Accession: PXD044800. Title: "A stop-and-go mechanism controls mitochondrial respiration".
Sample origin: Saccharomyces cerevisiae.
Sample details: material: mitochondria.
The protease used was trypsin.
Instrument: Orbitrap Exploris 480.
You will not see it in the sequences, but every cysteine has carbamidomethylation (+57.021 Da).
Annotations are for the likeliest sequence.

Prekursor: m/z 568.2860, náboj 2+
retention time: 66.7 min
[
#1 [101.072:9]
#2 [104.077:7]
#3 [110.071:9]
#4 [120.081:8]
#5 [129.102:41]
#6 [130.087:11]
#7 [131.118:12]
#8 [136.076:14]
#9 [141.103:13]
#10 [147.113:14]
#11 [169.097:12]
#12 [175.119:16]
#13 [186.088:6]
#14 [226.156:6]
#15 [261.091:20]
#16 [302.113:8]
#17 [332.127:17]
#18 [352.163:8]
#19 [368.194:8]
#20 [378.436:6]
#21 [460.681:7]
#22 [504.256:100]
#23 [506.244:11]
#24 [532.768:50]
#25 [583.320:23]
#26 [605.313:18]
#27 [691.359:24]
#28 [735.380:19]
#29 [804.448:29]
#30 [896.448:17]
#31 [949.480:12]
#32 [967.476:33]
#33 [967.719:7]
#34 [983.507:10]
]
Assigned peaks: 532.77 -> y9++ | 129.10 -> y1-H2O | 967.48 -> y8 | 804.45 -> y7 | 691.36 -> y6 | 332.13 -> b3 | 147.11 -> y1 | 141.10 -> a2 | 169.10 -> b2 | 130.09 -> y1-NH3
Candidates, best first:
1. APM[Dioxidation]LTTDNLK - probable
Modifications: dioxidation on M3; Matched intensity: 40%; Source protein: Glycerol-3-phosphate dehydrogenase, mitochondrial (GUT2, P32191); Organism: Saccharomyces cerevisiae; Residues whose order the peaks leave open: T5-L9